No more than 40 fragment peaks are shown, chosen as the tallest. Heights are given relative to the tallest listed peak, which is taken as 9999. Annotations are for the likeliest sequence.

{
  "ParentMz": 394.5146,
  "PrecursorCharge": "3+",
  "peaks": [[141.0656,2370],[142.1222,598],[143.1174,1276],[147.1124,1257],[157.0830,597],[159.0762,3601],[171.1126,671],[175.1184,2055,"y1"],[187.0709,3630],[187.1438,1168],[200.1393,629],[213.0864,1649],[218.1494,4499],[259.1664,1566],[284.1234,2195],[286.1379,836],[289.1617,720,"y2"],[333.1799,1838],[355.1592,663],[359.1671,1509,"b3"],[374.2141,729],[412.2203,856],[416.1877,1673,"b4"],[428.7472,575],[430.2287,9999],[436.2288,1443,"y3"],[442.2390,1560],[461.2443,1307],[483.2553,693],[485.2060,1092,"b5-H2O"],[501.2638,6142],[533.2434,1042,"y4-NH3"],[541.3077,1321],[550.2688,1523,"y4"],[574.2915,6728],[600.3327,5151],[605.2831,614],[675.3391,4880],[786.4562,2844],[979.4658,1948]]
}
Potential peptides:
- RSDGSENFNR - high, 90%
Modifications: none
Theoretical neutral mass: 1180.5221 Da
Precursor mass error: -0.1 ppm
Share of listed intensity explained: 13%
Bonds covered: 6 of 9
Protein: Fibrinogen-like protein 1 (FGL1, Q08830)
Protein positions: 126-135
Protein's organism: Homo sapiens

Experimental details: The sample derives from Homo sapiens. The protease here was trypsin. The mass spectrometer was Q Exactive.